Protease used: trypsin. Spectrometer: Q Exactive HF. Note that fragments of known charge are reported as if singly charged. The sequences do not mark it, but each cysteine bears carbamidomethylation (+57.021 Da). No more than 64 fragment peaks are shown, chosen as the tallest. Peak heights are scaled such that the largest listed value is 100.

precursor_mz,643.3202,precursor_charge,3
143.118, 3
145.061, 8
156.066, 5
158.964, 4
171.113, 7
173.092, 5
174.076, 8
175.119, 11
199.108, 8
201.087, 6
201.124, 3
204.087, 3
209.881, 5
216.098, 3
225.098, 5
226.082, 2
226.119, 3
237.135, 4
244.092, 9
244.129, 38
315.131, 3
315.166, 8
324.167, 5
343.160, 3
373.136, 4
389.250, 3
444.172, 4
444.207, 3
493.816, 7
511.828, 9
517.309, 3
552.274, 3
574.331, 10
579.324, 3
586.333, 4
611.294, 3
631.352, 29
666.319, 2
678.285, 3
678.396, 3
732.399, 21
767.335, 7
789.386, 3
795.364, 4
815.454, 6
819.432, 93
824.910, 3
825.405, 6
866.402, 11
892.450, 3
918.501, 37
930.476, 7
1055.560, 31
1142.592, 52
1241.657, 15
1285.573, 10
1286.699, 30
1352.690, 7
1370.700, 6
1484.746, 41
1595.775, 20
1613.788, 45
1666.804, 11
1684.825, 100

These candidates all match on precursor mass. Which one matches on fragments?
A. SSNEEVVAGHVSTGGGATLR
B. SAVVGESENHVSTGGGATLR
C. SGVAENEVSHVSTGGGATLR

Final answer: C, SGVAENEVSHVSTGGGATLR. b and y ions matched: 9 for A, 9 for B and 20 for C.

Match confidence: high, 99%
Matched peaks: 143.118 (int(VA-CO)), 145.061 (b(2)), 171.113 (int(VA)), 173.092 (int(AT)), 175.119 (y(1)), 201.087 (int(AE)), 216.098 (int(TGG)), 225.098 (int(SH)), 226.082 (int(EN-H2O)), 226.119 (b(3)-H2O), 237.135 (int(HV)), 244.092 (int(EN)), 244.129 (b(3)), 315.131 (int(AEN)), 315.166 (b(4)), 324.167 (int(VSH)), 343.160 (int(NEV)), 373.136 (int(ENE)), 389.250 (y(3)), 444.172 (int(AENE)), 444.207 (b(5)), 517.309 (y(5)), 574.331 (y(6)), 631.352 (y(7)), 732.399 (y(8)), 819.432 (y(9)), 892.450 (y(18)++), 918.501 (y(10)), 1055.560 (y(11)), 1142.592 (y(12)), 1241.657 (y(13)), 1352.690 (y(14)-H2O), 1370.700 (y(14)), 1484.746 (y(15)), 1595.775 (y(16)-H2O), 1613.788 (y(16)), 1666.804 (y(17)-H2O), 1684.825 (y(17))